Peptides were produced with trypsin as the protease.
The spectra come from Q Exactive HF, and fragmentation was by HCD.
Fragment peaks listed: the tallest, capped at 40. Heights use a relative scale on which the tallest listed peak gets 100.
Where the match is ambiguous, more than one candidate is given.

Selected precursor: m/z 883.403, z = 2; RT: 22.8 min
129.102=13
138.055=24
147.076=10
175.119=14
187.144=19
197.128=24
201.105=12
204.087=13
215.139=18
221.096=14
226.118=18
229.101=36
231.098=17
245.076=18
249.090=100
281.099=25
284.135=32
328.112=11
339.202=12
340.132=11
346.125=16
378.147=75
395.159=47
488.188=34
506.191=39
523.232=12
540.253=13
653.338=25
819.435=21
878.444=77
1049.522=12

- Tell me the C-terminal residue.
  Glutamine, written Q.

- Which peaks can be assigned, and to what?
  147.076 is y1, 284.135 is y2, 540.253 is y4, 653.338 is y5, 878.444 is y7, 215.139 is b2, 197.128 is b2-H2O, 187.144 is a2, 328.112 is internal-TED-H2O, 339.202 is internal-PQL, 346.125 is internal-TED

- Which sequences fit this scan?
  LTEDEEGNPQLQQHQ [almost certain]

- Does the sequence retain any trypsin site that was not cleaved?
  Zero.